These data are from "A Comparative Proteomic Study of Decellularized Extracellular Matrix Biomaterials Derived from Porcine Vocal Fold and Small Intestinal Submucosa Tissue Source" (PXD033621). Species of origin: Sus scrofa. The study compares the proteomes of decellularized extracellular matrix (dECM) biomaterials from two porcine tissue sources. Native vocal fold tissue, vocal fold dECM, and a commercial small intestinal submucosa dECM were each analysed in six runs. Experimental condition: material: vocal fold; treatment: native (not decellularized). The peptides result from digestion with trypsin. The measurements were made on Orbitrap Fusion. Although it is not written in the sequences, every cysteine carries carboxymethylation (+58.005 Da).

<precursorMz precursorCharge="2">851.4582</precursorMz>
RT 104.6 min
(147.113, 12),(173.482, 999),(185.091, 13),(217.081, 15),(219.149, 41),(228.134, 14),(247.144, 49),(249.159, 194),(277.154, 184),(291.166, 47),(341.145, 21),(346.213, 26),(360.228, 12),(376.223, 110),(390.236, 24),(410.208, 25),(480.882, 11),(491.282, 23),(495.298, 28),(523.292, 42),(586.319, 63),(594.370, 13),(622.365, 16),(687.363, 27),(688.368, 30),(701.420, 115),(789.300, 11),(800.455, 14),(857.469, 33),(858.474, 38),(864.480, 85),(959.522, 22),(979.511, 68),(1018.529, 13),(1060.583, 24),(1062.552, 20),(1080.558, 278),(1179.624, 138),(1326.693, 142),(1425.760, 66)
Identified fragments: y1 = 147.113, y3 = 291.166, y4 = 390.236, y5 = 491.282, y7 = 701.420, y8 = 864.480, y9 = 979.511, y10 = 1080.558, y11 = 1179.624, y12 = 1326.693, y13 = 1425.760, b2 = 277.154, b3 = 376.223, b4 = 523.292, b5 = 622.365, y10-H2O = 1062.552, a2 = 249.159, a4 = 495.298, internal TD = 217.081, internal VF-CO = 219.149, internal VF = 247.144, internal VFV = 346.213, internal IVF = 360.228
Likeliest peptide: YIVFVTDYPLTVSGK - 0.99
Mods: none | Chemical formula: C82H124N16O23 | Intensity explained: 56% | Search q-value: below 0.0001 | Observed mass: 1700.902 Da